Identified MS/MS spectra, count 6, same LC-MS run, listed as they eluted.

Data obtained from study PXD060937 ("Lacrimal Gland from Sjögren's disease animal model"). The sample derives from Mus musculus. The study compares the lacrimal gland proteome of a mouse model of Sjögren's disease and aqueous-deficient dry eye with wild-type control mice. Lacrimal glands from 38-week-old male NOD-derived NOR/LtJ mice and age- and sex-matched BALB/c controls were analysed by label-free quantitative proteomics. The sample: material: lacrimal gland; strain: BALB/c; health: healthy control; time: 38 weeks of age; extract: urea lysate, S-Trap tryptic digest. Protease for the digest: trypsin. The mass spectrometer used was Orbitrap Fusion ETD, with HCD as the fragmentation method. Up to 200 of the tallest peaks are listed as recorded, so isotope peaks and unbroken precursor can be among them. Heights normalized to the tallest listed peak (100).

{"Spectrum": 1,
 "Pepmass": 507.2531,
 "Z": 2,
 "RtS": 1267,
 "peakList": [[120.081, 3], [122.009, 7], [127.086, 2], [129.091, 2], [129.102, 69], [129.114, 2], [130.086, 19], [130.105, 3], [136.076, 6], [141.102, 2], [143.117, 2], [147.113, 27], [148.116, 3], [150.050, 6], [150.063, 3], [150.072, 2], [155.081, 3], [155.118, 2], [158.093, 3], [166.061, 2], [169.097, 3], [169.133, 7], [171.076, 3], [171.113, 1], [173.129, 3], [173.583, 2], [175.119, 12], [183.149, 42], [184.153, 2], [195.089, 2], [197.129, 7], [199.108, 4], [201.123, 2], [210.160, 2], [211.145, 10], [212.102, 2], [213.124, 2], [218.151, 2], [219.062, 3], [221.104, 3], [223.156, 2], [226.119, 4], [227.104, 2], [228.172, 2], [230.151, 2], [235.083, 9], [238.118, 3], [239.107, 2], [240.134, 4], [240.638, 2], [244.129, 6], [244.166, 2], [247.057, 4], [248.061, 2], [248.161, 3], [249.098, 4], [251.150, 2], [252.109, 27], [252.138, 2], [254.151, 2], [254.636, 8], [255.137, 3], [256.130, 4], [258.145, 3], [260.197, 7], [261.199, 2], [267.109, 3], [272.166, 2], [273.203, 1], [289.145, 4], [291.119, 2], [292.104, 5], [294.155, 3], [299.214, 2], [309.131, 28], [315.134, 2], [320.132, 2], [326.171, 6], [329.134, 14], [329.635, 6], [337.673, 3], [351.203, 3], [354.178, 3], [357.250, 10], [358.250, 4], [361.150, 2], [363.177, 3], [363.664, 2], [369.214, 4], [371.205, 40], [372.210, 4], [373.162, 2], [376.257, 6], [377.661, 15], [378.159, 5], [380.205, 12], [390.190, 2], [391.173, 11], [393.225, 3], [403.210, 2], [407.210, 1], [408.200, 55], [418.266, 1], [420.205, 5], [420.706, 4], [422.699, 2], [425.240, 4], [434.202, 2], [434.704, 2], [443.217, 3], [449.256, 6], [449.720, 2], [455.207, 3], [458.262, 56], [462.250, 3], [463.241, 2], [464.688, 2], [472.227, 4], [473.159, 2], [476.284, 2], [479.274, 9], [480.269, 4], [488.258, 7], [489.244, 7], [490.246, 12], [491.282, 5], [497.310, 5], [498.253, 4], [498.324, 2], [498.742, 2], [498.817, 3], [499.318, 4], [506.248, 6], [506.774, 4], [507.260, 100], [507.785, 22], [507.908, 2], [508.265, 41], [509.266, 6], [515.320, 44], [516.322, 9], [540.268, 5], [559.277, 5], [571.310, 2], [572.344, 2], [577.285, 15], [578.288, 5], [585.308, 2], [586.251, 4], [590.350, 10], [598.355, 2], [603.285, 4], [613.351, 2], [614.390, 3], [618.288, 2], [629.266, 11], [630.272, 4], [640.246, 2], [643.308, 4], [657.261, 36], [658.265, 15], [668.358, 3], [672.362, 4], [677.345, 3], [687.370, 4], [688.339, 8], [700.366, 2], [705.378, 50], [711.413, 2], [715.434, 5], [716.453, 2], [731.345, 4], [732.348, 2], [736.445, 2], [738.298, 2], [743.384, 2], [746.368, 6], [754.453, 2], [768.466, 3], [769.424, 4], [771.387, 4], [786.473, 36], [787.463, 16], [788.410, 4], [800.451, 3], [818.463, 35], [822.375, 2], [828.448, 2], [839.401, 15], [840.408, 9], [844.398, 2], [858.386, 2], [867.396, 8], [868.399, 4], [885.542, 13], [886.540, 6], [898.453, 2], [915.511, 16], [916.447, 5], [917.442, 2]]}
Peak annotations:
147.113  y1
260.197  y2
357.250  y3
643.308  y5
371.205  b3
254.636  b4^2
657.261  b5
329.134  b5^2
377.661  b6^2
867.396  b7
434.202  b7^2
129.102  y1-H2O
130.086  y1-NH3
354.178  b3-NH3
320.132  b5-H2O^2
129.114  a1
629.266  a5
839.401  a7
498.253  p-H2O^2
498.742  p-NH3^2
130.105  y1-H2O M+1
148.116  y1 M+1
255.137  b4^2 M+1
261.199  y2 M+1
329.635  b5^2 M+1
358.250  y3 M+1
372.210  b3 M+1
378.159  b6^2 M+1
434.704  b7^2 M+1
630.272  a5 M+1
658.265  b5 M+1
840.408  a7 M+1
868.399  b7 M+1
Peptide: RVDHC(mmts)PIK (confidence 0.90)
Mass error: -3.0 ppm
Bonds covered: 5 of 7

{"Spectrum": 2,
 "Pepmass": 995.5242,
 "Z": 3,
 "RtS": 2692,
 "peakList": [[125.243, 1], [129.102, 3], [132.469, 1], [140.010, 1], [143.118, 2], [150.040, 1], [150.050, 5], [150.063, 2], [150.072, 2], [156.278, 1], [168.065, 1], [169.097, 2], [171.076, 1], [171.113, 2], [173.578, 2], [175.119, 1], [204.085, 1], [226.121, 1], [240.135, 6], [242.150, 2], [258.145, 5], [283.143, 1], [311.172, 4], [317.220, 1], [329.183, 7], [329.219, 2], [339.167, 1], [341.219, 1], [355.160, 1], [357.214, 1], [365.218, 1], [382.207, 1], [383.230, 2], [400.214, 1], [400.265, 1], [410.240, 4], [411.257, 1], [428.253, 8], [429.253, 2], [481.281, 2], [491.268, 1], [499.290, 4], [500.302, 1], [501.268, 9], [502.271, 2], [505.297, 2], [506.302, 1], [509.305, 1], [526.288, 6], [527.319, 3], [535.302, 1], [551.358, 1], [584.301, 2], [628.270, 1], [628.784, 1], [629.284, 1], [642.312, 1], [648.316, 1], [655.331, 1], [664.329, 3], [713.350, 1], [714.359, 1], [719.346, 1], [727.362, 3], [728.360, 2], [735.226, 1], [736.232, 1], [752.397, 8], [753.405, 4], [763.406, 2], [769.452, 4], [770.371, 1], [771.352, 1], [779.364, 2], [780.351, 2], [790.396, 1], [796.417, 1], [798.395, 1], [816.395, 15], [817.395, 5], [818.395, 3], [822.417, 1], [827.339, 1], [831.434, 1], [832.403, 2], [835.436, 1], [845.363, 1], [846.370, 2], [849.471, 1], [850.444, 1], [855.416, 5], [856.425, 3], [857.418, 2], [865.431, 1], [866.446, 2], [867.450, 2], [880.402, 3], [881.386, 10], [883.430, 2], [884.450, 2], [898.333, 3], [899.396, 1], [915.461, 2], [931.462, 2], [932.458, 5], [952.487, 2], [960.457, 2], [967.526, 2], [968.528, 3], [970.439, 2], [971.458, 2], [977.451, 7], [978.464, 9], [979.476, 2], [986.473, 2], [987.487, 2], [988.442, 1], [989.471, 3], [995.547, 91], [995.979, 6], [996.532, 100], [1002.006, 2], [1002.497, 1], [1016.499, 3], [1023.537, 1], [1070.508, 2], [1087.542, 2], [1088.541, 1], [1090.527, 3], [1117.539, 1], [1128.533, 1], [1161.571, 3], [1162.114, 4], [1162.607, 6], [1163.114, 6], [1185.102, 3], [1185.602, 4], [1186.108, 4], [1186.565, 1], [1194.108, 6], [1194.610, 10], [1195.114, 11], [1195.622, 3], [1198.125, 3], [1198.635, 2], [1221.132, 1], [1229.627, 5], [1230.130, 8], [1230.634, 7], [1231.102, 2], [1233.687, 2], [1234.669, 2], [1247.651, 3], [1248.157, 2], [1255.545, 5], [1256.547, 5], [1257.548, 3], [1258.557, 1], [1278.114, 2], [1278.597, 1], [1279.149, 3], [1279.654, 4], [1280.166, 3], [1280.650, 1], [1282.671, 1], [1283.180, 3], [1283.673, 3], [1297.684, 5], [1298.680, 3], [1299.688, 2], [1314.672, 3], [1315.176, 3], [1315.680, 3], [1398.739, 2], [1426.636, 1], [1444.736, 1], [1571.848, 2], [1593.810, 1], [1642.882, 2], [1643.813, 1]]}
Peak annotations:
501.268  y4
719.346  y6
816.395  y7
915.461  y8
1016.499  y9
1087.542  y10
1297.684  y12
1398.739  y13
1002.006  y19^2
1194.108  y23^2
1229.627  y24^2
1279.149  y25^2
1314.672  y26^2
258.145  b3
357.214  b4
428.253  b5
527.319  b6
129.102  y1-H2O
584.301  y5-CH4SO
752.397  y7-CH4SO
1070.508  y10-NH3
1233.687  y12-CH4SO
1162.114  y23-CH4SO^2
1185.102  y23-H2O^2
1282.671  y26-CH4SO^2
169.097  b2-H2O
240.135  b3-H2O
410.240  b5-H2O
509.305  b6-H2O
835.436  b18-H2O^2
329.219  a4
242.150  internal AVA
329.183  internal SAVA
341.219  internal AVAV
355.160  internal PQE
383.230  internal TPIA
429.253  b5 M+1
502.271  y4 M+1
753.405  y7-CH4SO M+1
817.395  y7 M+1
818.395  y7 M+2
1088.541  y10 M+1
1162.607  y23-CH4SO^2 M+1
1163.114  y23-CH4SO^2 M+2
1185.602  y23-H2O^2 M+1
1186.108  y23-H2O^2 M+2
1194.610  y23^2 M+1
1195.114  y23^2 M+2
1195.622  y23^2 M+3
1230.130  y24^2 M+1
1230.634  y24^2 M+2
1279.654  y25^2 M+1
1280.166  y25^2 M+2
1283.180  y26-CH4SO^2 M+1
1283.673  y26-CH4SO^2 M+2
1298.680  y12 M+1
1299.688  y12 M+2
1315.176  y26^2 M+1
1315.680  y26^2 M+2
Peptide: VSAVAVAPTSVHSSVGHTPIATVPAM(ox)PQEK (confidence 0.90)
Mass error: +2.4 ppm
Bonds covered: 14 of 29

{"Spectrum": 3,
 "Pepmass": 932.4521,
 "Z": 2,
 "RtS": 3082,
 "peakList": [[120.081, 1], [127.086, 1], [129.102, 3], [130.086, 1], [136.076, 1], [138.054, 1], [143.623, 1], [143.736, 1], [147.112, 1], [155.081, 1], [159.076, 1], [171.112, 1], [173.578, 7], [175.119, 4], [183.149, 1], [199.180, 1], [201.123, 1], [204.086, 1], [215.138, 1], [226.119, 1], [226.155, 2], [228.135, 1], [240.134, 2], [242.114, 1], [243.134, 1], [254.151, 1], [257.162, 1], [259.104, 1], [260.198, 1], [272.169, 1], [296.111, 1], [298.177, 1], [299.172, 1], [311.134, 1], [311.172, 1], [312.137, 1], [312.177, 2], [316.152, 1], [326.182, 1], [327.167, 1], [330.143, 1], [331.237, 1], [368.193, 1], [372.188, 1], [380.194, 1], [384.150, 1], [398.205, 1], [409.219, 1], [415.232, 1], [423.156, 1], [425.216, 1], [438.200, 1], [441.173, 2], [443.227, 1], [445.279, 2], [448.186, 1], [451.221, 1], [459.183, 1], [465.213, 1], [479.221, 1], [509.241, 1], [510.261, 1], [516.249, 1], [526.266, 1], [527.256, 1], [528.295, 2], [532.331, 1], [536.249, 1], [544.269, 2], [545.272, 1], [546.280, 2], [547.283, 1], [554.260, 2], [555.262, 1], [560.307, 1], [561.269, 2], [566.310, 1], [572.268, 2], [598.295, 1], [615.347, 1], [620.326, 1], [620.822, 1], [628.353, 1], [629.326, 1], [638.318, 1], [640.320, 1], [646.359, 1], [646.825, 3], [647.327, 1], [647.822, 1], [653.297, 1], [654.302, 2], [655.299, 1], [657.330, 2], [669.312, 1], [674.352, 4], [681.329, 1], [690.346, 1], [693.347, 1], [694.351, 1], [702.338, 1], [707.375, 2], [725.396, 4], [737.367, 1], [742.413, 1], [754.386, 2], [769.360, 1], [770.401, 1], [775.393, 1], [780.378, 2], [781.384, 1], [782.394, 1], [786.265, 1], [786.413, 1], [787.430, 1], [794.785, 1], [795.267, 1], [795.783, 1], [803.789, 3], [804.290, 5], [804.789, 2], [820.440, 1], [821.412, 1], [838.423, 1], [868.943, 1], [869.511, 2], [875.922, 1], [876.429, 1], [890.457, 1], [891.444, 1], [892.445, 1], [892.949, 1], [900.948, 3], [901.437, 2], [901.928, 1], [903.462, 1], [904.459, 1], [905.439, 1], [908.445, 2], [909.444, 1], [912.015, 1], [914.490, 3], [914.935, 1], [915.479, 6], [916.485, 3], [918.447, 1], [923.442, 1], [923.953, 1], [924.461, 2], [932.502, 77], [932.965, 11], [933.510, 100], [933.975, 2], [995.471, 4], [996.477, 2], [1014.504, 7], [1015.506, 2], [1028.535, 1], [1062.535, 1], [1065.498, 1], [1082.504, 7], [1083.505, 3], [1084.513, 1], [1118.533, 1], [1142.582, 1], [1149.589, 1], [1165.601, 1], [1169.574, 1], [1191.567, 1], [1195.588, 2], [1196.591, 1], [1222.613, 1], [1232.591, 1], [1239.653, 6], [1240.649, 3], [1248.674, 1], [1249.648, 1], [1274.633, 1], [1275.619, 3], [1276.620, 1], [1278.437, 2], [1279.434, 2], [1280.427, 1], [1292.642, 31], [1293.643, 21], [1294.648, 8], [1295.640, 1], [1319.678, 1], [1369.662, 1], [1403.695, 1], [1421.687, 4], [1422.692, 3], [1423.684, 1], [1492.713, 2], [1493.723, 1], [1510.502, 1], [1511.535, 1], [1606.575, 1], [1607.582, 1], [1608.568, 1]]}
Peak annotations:
175.119  y1
312.177  y2
546.280  y4
693.347  y5
780.378  y6
908.445  y7
995.471  y8
1082.504  y9
1195.588  y10
598.295  y10^2
1292.642  y11
646.825  y11^2
1421.687  y12
1492.713  y13
875.922  y17^2
171.112  b2
228.135  b3
372.188  b5
443.227  b6
572.268  b7
669.312  b8
1274.633  y11-H2O
1275.619  y11-NH3
638.318  y11-NH3^2
702.338  y12-H2O^2
425.216  b6-H2O
554.260  b7-H2O
415.232  a6
923.442  p-H2O^2
259.104  internal GGGS
298.177  internal PLS
120.081  imm. F
547.283  y4 M+1
555.262  b7-H2O M+1
647.327  y11^2 M+1
694.351  y5 M+1
781.384  y6 M+1
876.429  y17^2 M+1
909.444  y7 M+1
996.477  y8 M+1
1083.505  y9 M+1
1084.513  y9 M+2
1196.591  y10 M+1
1276.620  y11-NH3 M+1
1293.643  y11 M+1
1294.648  y11 M+2
1295.640  y11 M+3
1422.692  y12 M+1
1423.684  y12 M+2
1493.723  y13 M+1
Peptide: LGGGSAEPLSSQSFSFHR (confidence 0.99)
Mass error: -0.8 ppm
Bonds covered: 15 of 17

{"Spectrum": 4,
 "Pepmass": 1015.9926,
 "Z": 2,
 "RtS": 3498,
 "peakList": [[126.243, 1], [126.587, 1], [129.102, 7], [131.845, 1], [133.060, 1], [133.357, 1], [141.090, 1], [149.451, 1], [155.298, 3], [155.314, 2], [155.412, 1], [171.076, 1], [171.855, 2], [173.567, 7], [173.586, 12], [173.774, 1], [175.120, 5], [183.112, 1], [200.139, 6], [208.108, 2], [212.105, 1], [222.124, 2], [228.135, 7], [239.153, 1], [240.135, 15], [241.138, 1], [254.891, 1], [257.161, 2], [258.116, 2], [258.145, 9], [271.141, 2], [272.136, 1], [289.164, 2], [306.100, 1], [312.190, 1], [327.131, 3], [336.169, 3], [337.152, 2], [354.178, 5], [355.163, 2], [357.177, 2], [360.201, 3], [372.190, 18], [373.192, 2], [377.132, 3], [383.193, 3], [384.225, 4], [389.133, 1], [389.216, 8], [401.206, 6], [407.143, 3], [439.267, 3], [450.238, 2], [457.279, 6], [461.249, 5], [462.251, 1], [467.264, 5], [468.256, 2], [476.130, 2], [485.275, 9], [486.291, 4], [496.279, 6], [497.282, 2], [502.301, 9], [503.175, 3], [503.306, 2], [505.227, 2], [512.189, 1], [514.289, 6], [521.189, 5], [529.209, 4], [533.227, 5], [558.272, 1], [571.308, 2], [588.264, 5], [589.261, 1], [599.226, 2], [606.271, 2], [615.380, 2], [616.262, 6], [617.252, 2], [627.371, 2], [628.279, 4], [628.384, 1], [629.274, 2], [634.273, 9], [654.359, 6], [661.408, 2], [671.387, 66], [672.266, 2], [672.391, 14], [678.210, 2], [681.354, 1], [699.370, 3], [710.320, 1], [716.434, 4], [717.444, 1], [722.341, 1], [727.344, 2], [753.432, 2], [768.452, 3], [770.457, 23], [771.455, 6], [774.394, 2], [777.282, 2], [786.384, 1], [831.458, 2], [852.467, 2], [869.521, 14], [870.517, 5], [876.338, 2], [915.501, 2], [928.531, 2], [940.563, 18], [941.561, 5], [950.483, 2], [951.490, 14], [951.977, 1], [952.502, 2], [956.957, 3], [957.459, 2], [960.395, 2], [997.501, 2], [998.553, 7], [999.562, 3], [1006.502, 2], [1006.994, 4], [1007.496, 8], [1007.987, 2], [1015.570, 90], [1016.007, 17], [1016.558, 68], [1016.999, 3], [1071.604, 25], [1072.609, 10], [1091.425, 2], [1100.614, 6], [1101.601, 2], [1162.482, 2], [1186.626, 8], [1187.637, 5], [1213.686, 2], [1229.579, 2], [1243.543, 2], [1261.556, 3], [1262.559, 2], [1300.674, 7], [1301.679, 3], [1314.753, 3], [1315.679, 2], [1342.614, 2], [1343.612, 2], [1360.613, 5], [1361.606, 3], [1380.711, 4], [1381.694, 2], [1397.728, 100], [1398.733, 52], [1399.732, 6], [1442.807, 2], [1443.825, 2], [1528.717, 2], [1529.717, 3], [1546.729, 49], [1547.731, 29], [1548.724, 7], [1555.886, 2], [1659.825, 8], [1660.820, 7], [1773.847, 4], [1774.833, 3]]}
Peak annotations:
175.120  y1
289.164  y2
360.201  y3
461.249  y4
671.387  y6
770.457  y7
869.521  y8
940.563  y9
1071.604  y10
1186.626  y11
1300.674  y12
1397.728  y13
699.370  y13^2
1546.729  y14
1659.825  y15
1773.847  y16
258.145  b2
372.190  b3
485.275  b4
634.273  b5
960.395  b8
1162.482  b10
1360.613  b12
272.136  y2-NH3
654.359  y6-NH3
753.432  y7-NH3
1380.711  y13-NH3
1528.717  y14-H2O
240.135  b2-H2O
354.178  b3-H2O
355.163  b3-NH3
467.264  b4-H2O
616.262  b5-H2O
617.252  b5-NH3
1243.543  b11-H2O
1342.614  b12-H2O
457.279  a4
1006.994  p-H2O^2
1007.496  p-NH3^2
200.139  internal NI-CO
212.105  internal PN
228.135  internal NI
327.131  internal PND
377.132  internal NIC(mmts)
476.130  internal C(mmts)PND
505.227  internal KNIC(mmts)
529.209  internal PNDMA
628.279  internal PNDMAV
241.138  b2-H2O M+1
373.192  b3 M+1
462.251  y4 M+1
672.391  y6 M+1
771.455  y7 M+1
870.517  y8 M+1
941.561  y9 M+1
1072.609  y10 M+1
1187.637  y11 M+1
1301.679  y12 M+1
1343.612  b12-H2O M+1
1361.606  b12 M+1
1398.733  y13 M+1
1399.732  y13 M+2
1529.717  y14-H2O M+1
1547.731  y14 M+1
1548.724  y14 M+2
1660.820  y15 M+1
Peptide: EKNIC(mmts)PNDMAVVPITANR (confidence 0.99)
Mass error: -2.0 ppm
Bonds covered: 15 of 17
Another precursor seems to contribute: TSSVTLQTITAQNAAVQAVK [z=2] - y9 928.531, y10 999.562, y11 1100.614, y13 1314.753, y14 1442.807, y15 1555.886

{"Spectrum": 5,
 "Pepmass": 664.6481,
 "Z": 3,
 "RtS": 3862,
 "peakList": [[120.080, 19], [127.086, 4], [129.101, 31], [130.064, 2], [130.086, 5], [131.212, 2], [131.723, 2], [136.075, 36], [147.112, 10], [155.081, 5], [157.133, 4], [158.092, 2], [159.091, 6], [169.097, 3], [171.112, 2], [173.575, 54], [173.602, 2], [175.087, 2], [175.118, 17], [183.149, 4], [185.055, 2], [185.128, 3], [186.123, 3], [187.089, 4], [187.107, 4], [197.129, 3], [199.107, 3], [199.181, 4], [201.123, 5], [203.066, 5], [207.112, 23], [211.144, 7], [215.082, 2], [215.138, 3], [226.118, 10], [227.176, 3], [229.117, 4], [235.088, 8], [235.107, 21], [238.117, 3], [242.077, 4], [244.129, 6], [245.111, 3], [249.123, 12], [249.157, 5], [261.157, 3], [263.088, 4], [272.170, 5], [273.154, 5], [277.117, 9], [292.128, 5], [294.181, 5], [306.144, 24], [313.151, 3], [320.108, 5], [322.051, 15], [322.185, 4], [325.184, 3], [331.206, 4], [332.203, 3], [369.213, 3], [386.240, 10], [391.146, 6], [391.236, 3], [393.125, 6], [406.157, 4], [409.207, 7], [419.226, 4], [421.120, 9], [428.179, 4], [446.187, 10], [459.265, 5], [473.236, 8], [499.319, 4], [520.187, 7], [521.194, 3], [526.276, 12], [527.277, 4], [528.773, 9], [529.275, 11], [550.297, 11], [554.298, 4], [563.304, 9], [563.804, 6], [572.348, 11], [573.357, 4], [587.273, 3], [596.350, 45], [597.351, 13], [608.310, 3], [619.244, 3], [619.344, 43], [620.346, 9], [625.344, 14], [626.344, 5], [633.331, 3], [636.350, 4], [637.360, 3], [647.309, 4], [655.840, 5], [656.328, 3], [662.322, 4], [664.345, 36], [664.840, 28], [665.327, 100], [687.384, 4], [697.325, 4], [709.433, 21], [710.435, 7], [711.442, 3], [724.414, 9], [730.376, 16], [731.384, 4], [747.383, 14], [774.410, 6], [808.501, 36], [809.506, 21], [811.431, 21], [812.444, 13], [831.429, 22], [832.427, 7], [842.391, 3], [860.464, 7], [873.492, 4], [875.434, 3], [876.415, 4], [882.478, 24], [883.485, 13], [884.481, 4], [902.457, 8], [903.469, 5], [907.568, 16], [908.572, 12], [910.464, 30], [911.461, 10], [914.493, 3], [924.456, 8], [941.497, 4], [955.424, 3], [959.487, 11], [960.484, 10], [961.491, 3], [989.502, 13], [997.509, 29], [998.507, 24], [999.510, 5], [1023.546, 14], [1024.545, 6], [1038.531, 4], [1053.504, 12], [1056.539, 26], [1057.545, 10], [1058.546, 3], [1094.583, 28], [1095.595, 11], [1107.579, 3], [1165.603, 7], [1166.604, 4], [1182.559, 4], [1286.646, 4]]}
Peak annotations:
175.118  y1
331.206  y3
459.265  y4
572.348  y5
687.384  y6
774.410  y7
831.429  y8
902.457  y9
959.487  y10
1056.539  y11
528.773  y11^2
1286.646  y13
263.088  b2
320.108  b3
391.146  b4
158.092  y1-NH3
1038.531  y11-H2O
235.088  a2
529.275  y11^2 M+1
573.357  y5 M+1
832.427  y8 M+1
960.484  y10 M+1
961.491  y10 M+2
1057.545  y11 M+1
1058.546  y11 M+2
Peptide: C(mmts)IGAIAMTEPGAGSDLQGVR (confidence 0.90)
Mass error: -2.5 ppm
Bonds covered: 14 of 19
Another precursor seems to contribute: FEELNM(ox)DLFR [z=2] - b2 277.117, y2 322.185, b3 406.157, y4 550.297, y7 924.456, y8 1053.504

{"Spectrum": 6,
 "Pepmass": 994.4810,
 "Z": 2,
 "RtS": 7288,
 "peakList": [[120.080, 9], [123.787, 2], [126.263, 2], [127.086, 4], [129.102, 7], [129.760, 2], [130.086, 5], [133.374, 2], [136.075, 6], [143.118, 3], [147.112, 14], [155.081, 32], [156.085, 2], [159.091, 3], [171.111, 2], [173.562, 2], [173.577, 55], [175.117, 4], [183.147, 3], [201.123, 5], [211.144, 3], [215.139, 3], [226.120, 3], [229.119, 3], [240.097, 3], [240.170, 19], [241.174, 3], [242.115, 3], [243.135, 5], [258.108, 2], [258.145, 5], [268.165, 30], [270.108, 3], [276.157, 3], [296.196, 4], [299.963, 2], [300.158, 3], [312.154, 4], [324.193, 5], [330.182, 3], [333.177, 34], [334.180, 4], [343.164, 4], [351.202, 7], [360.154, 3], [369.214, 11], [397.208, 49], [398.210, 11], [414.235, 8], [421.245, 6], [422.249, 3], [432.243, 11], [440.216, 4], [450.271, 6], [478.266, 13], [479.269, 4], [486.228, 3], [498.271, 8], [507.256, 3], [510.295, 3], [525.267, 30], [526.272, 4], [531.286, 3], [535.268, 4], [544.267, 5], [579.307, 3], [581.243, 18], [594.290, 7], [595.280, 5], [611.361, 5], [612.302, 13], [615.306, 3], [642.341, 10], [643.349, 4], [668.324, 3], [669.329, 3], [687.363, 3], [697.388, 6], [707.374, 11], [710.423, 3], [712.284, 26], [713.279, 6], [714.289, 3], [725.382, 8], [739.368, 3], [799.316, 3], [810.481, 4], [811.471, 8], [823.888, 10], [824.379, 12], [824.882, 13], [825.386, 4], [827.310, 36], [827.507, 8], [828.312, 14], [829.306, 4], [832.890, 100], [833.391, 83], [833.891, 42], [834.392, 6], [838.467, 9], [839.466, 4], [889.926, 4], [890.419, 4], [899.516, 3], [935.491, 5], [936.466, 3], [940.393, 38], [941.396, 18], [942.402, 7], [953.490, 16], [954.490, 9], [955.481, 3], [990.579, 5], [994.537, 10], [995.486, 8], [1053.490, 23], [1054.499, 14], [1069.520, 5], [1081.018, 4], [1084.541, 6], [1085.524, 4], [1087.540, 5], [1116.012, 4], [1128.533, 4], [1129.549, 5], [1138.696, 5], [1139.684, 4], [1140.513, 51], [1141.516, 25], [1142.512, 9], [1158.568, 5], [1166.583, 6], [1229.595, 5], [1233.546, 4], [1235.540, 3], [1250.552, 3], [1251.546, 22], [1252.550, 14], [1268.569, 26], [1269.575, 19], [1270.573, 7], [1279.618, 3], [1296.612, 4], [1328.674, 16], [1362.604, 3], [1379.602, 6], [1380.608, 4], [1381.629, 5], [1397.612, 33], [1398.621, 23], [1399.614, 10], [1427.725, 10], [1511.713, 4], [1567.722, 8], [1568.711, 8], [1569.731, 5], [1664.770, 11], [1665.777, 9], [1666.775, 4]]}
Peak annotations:
147.112  y1
276.157  y2
333.177  y3
432.243  y4
581.243  y5
712.284  y6
827.310  y7
940.393  y8
1053.490  y9
1140.513  y10
1268.569  y11
1397.612  y12
1567.722  y14
1664.770  y15
832.890  y15^2
324.193  b3
421.245  b4
478.266  b5
935.491  b9
129.102  y1-H2O
130.086  y1-NH3
258.145  y2-H2O
414.235  y4-H2O
1250.552  y11-H2O
1251.546  y11-NH3
1379.602  y12-H2O
823.888  y15-H2O^2
824.379  y15-NH3^2
296.196  a3
450.271  a5
127.086  internal PG-CO
143.118  internal GL-CO
155.081  internal PG
171.111  internal GL
201.123  internal SL
211.144  internal IP
215.139  internal LE-CO
229.119  internal LD
240.097  internal EQ-H2O
243.135  internal LE
258.108  internal EQ
268.165  internal IPG
300.158  internal GLE
397.208  internal PGLE
525.267  internal PGLEQ
612.302  internal PGLEQS
156.085  internal PG M+1
334.180  y3 M+1
398.210  internal PGLE M+1
422.249  b4 M+1
479.269  b5 M+1
526.272  internal PGLEQ M+1
824.882  y15-NH3^2 M+1
825.386  y15-NH3^2 M+2
828.312  y7 M+1
833.391  y15^2 M+1
833.891  y15^2 M+2
834.392  y15^2 M+3
941.396  y8 M+1
942.402  y8 M+2
1054.499  y9 M+1
1141.516  y10 M+1
1142.512  y10 M+2
1252.550  y11-NH3 M+1
1269.575  y11 M+1
1270.573  y11 M+2
1380.608  y12-H2O M+1
1398.621  y12 M+1
1399.614  y12 M+2
1665.777  y15 M+1
1666.775  y15 M+2
Peptide: (pyro)-QVIPGLEQSLLDMC(mmts)VGEK (confidence 0.99)
Mass error: +0.5 ppm
Bonds covered: 15 of 17